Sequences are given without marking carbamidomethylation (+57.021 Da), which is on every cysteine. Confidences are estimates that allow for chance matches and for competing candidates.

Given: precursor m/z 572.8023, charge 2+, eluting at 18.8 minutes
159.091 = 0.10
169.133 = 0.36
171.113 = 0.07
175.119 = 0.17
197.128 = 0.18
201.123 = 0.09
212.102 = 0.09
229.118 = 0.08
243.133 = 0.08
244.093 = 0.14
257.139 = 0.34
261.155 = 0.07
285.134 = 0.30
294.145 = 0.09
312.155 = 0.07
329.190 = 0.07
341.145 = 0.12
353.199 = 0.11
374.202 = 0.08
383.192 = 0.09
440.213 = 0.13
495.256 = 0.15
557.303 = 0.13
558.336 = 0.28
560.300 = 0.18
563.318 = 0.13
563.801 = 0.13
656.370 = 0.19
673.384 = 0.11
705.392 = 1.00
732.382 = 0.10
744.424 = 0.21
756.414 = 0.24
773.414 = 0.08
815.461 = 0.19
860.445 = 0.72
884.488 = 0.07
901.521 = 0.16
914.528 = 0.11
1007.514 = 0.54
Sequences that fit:
1. AGDPVPLYANK: 99%
PTMs: none
Elemental formula: C52H81N13O16
Theoretical neutral mass: 1143.5924 Da
Precursor mass error: -2.1 ppm
Share of listed intensity explained: 28%
Neutral mass: 1143.590 Da
Order taken from the database: A1-D3, P6-L7, Y8-A9, N10-K11
Peak identities: 244.093 b3; 261.155 y2; 312.155 int(DPV); 341.145 b4; 353.199 y6(2+); 440.213 b5; 495.256 y4; 563.801 precursor-H2O(2+); 705.392 y6; 884.488 y8-NH3; 901.521 y8

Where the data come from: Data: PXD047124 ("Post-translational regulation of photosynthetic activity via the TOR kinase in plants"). Species sampled: Nicotiana benthamiana. Sample conditions: material: leaf; treatment: biotin labelling; extract: streptavidin enrichment of biotinylated proteins. Proteins were digested with trypsin. MS/MS on Q Exactive, fragmentation by HCD.